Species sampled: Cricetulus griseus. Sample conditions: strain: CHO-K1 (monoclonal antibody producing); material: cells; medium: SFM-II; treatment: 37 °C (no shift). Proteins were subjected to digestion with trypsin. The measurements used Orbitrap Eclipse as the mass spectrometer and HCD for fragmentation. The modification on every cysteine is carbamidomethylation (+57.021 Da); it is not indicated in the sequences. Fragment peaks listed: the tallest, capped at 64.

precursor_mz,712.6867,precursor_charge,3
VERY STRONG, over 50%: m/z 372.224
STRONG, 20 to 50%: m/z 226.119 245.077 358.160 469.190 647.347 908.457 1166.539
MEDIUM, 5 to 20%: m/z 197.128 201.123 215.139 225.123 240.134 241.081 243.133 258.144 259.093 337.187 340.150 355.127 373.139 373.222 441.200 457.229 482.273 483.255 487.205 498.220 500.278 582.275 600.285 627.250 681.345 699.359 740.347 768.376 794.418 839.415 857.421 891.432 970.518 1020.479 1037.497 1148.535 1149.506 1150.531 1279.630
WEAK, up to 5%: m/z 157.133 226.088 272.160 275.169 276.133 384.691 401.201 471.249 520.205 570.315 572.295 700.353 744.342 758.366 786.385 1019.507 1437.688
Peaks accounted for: y2 +QK = 275.17; y3 +P = 372.22; y4 +Q = 500.28; y5 +F = 647.35; y6 +F = 794.42; y7 +N = 908.46; y8 +E = 1037.50; y9 +E = 1166.54; y10 +I = 1279.63; y12 +SA = 1437.69; b2 +EL = 243.13; b3 +D = 358.16; b4 +E = 487.21; b5 +L = 600.29; b6 +V = 699.36; b7 +S = 786.39; b8 +A = 857.42; b9 +I = 970.52; y2-NH3 = 258.14; y4-H2O = 482.27; y4-NH3 = 483.26; y7-NH3 = 891.43; y8-H2O = 1019.51; y8-NH3 = 1020.48; y9-H2O = 1148.54; y9-NH3 = 1149.51; b2-H2O = 225.12; b3-H2O = 340.15; b4-H2O = 469.19; b5-H2O = 582.28; b6-H2O = 681.35; b7-H2O = 768.38; b8-H2O = 839.42; a2 = 215.14; internal-QP = 226.12; internal-EE-H2O = 241.08; internal-DE = 245.08; internal-EE = 259.09; internal-SAI = 272.16; internal-FQ = 276.13; internal-SAIE = 401.20; internal-DELV = 457.23; internal-EENF = 520.21
Proposed sequence: ELDELVSAIEENFFQPQK
Estimated confidence: high
Lower-ranked matches: none close
Calculated mass: 2135.0423 Da; Share of listed intensity explained: 83%; Bond coverage: 15 of 17; Protein match: Phosphoglucomutase-2 (Pgm2, G3IFE7); Residues: 595-612; Residues whose order the peaks leave open: E1-L2, Q17-K18